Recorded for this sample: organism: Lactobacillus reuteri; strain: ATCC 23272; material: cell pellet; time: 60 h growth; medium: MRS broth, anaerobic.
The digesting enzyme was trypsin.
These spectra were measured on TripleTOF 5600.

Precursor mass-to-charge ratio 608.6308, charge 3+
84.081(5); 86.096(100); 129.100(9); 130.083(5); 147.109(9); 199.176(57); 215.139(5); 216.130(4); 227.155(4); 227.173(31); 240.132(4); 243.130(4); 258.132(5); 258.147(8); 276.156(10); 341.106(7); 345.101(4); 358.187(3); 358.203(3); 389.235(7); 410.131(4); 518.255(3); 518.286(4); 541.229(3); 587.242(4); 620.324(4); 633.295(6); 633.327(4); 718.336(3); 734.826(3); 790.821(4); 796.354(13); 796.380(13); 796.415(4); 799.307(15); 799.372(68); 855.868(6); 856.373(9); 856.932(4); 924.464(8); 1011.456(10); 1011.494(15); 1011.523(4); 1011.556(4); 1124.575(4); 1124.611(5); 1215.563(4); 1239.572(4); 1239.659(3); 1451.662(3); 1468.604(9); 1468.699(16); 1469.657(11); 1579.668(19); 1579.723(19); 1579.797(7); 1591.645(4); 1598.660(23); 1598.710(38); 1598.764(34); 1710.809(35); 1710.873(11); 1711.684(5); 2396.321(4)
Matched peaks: y1 147.109, y2 276.156, y3 389.235, y4 518.286, y5 633.295, y6 796.380, y7 924.464, y8 1011.494, y9 1124.575, y10 1239.572, y10^2 620.324, y12 1468.699, y12^2 734.826, y13^2 799.372, y14 1710.809, b2 227.173, b12^2 718.336, y1-H2O 129.100, y1-NH3 130.083, y2-H2O 258.147, y12-NH3 1451.662, y13-H2O 1579.723, y13-NH3^2 790.821, a2 199.176, LE-CO internal 215.139, SK internal 216.130, LE internal 243.130, NDD internal 345.101, imm K-NH3 84.081, imm L/I 86.096
Top candidate: LLENDDLSKYDEIEK [99%]
Calculated monoisotopic mass: 1822.8836 Da
Matched intensity: 62%
Bonds covered: 13 of 14
Residues whose order the peaks leave open: N4-D5